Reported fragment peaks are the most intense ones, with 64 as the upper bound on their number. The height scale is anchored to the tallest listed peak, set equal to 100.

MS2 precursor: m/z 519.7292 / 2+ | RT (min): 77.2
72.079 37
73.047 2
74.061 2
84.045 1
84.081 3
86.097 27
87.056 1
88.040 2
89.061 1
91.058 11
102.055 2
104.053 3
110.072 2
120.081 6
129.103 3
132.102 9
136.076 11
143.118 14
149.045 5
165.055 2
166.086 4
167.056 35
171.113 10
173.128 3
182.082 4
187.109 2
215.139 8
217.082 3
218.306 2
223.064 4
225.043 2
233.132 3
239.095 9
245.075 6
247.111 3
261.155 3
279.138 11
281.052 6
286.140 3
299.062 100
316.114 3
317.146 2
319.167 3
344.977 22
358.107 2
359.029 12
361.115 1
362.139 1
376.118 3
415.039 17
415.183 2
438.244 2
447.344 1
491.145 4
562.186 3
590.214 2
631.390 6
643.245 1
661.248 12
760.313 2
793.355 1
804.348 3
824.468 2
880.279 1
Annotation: 132.102 y1 +L | 279.138 y2 +M[Oxidation] | 171.113 b2 +VA | 286.140 b3 +D | 415.183 b4 +E | 661.248 b6 +MD | 760.313 b7 +V | 215.139 y2-CH4SO | 804.348 y7-CH4SO | 643.245 b6-H2O | 143.118 a2 | 316.114 ADE internal | 358.107 DEM-H2O internal | 362.139 DVM[Oxidation] internal | 376.118 DEM internal | 491.145 DEMD internal | 72.079 imm V | 84.045 imm E-H2O | 86.097 imm L/I | 88.040 imm D | 102.055 imm E | 104.053 imm M
Best hit: VADEMDVM[Oxidation]L
Match confidence: 0.99
Mods: oxidation on M8
Elemental formula: C42H71N9O17S2
Precursor mass error: +2.8 ppm
Bonds covered: 6 of 8
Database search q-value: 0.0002
Organism: Homo sapiens
Measured neutral mass: 1037.444 Da
Order taken from the database: V1-A2, M5-D6

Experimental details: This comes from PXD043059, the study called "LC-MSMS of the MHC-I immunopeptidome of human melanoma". The sample comes from Homo sapiens. Conditions of this sample: extract: MHC class I immunoprecipitated peptides. Data were acquired on peptides that had not been treated with a protease. Recorded on orbitrap.